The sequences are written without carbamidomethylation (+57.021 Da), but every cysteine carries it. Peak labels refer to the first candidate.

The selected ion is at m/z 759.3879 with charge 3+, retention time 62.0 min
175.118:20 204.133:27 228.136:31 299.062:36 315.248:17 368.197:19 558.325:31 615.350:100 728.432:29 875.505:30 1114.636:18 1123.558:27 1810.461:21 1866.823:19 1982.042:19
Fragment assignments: y2+ at 204.13, b3+ at 228.14, y6+ at 558.33, y7+ at 615.35, y8+ at 728.43, y9+ at 875.51, b12+ at 1123.56
Assignment: AGVSDPNRPTGAFMFLGPTGVGK
Estimated confidence: 0.90
Competing matches: n/a
Modified residues: none | Chemical formula: C101H158N28O30S | Share of listed intensity explained: 62% | Backbone bonds with an ion: 7 of 22 | Organism: Mycobacterium tuberculosis | Measured neutral mass: 2275.142 Da | Order taken from the database: A1-V3, S4-A12, F13-M14, P18-V21, G22-K23

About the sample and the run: The material is from Mycobacterium tuberculosis. Conditions of this sample: material: cells; medium: Middlebrook 7H9 with OADC; extract: whole-cell lysate, in-gel trypsin digest. Enzyme: trypsin. For these measurements the instrument was Q Exactive.